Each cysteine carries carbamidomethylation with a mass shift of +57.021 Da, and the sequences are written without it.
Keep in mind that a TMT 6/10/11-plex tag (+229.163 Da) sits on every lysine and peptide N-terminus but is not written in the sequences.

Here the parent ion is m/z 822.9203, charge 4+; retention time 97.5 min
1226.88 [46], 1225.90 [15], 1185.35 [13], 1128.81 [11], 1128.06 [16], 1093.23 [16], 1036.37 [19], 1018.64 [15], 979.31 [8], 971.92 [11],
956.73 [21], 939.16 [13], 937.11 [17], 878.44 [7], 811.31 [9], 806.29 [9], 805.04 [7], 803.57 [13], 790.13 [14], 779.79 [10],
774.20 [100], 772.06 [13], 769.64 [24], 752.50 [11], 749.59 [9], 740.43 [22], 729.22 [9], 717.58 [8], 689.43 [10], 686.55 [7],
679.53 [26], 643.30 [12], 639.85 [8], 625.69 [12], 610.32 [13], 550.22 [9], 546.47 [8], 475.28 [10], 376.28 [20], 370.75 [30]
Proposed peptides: {"HIELGVTGGGS[Phospho]PENGDGALLAIT[Phospho]PPAVK": 0.75, "HIELGVT[Phospho]GGGSPENGDGALLAIT[Phospho]PPAVK": 0.20}
Neutral mass: 3287.652 Da
Fragment assignments for the first candidate:
  370.75 y5++
  740.43 y5
  376.28 y1
  1036.37 b8 or b19++
  1128.06 b21++
  643.30 y4
  475.28 y2
  979.31 b18++ or b7
  546.47 y3
  878.44 b6

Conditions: The sample under study is from Homo sapiens. Conditions of this sample: strain: HEK293T; material: cells; extract: phosphopeptide enrichment (Fe-NTA); fraction: 6. For digestion, trypsin was used. Precursors were fragmented using CID; instrument: Orbitrap Fusion Lumos. Expect fragment mass errors of up to 0.5 m/z.